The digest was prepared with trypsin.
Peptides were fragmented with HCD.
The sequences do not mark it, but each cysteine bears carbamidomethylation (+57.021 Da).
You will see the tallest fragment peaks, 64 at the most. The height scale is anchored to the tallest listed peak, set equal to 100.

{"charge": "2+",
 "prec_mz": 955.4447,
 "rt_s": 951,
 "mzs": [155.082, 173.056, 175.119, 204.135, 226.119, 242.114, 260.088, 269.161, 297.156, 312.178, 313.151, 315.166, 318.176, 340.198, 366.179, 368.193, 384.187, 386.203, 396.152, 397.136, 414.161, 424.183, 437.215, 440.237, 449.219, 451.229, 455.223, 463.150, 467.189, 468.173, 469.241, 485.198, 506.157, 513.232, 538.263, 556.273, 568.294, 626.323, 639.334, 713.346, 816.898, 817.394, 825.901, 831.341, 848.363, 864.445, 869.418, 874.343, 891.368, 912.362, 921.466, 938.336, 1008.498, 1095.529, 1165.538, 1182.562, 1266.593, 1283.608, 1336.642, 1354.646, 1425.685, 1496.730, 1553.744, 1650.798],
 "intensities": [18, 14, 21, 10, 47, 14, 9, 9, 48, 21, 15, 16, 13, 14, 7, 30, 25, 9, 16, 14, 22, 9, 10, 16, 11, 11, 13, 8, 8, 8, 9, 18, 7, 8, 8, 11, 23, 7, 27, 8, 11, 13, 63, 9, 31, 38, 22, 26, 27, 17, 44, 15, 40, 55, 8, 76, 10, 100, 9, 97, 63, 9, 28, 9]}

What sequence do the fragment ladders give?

The precursor m/z of 955.4447 at charge 2+ translates to a neutral mass of 1908.875 Da.

y ions, from the C-terminus, starting at water plus a proton (19.018):
y1 175.119: +156.101 = R
y2 312.178: +137.059 = H
y3 440.237: +128.059 = Q
y4 568.294: +128.057 = Q
y5 639.334: +71.040 = A
y7 864.445: +225.111 = a gap that could be P + Q
y8 921.466: +57.021 = G
y9 1008.498: +87.032 = S
y10 1095.529: +87.031 = S
y11 1182.562: +87.033 = S
y12 1283.608: +101.046 = T
y13 1354.646: +71.038 = A
y14 1425.685: +71.039 = A
y15 1496.730: +71.045 = A
y16 1553.744: +57.014 = G
y17 1650.798: +97.054 = P
How far from the last y ion to MH+? 259.08 = a gap that could be C(+57.02) + V, or M + Q

b ions, from the N-terminus, starting at a proton (1.007):
b 173.056: +172.049 = a gap that could be D + G
b 260.088: +87.032 = S
b 414.161: +154.073 = a gap that could be G + P
b 485.198: +71.037 = A

These singly charged ions give only part of the sequence: <gap 172.049>SPGAAATSSSG<gap 225.111>AQQHR.

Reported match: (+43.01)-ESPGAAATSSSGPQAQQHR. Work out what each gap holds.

The gap of 172.049 is (+43.01)-E, calculated 172.048.
The gap of 225.111 is PQ, calculated 225.111.
Calculated mass 1908.867 Da; observed 1908.875 Da.

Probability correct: 99%
Ions assigned: int(PG) at 155.082, b1+ at 173.056, y1+ at 175.119, int(PQ) at 226.119, int(SPG) at 242.114, b2+ at 260.088, int(PQA) at 297.156, y2+ at 312.178, int(SPGA) at 313.151, int(AAAT) at 315.166, int(PGAAA) at 368.193, b4-H2O+ at 396.152, b4+ at 414.161, y3+ at 440.237, b5-H2O+ at 467.189, int(PGAAAT) at 469.241, b5+ at 485.198, y4+ at 568.294, y5+ at 639.334, y14++ at 713.346, y17-H2O++ at 816.898, y17-NH3++ at 817.394, y17++ at 825.901, y7+ at 864.445, y18++ at 869.418, y8+ at 921.466, y9+ at 1008.498, y10+ at 1095.529, y11-NH3+ at 1165.538, y11+ at 1182.562, y12-NH3+ at 1266.593, y12+ at 1283.608, y13-H2O+ at 1336.642, y13+ at 1354.646, y14+ at 1425.685, y15+ at 1496.730, y16+ at 1553.744, y17+ at 1650.798